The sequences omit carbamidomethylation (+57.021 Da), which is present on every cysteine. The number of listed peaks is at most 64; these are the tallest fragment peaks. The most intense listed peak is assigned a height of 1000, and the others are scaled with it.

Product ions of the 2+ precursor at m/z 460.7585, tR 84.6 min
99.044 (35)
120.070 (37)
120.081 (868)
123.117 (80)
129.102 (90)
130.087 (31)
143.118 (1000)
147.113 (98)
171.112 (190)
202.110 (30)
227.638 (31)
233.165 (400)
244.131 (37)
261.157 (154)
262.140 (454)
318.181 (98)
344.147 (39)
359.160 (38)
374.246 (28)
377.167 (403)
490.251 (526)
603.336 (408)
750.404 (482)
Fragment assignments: {"147.113": "y1 +K", "262.140": "y2 +D", "377.167": "y3 +D", "490.251": "y4 +I", "603.336": "y5 +I", "750.404": "y6 +F", "171.112": "b2 +GL", "318.181": "b3 +F", "129.102": "y1-H2O", "130.087": "y1-NH3", "244.131": "y2-H2O", "359.160": "y3-H2O", "143.118": "a2", "344.147": "int. IDD", "374.246": "int. LFI", "120.081": "imm. F"}
Proposed peptide: GLFIIDDK
Posterior probability: 65%
Other contenders: GLFLIDDK - 30%
Leucine and isoleucine cannot be told apart here.
Observed mass: 919.502 Da

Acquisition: The study covers Ramazzottius varieornatus and Hypsibius exemplaris. Two tardigrade species with different desiccation tolerance were compared by proteomics of their isolated storage cells, aiming to identify protein differences that could explain the tolerance disparity. Storage cells were isolated from starved adult animals of each species. Experimental condition: material: storage cells; treatment: starved 48 h. Cleavage enzyme: trypsin. The instrument in this experiment was Orbitrap Exploris 480; ions were fragmented by HCD.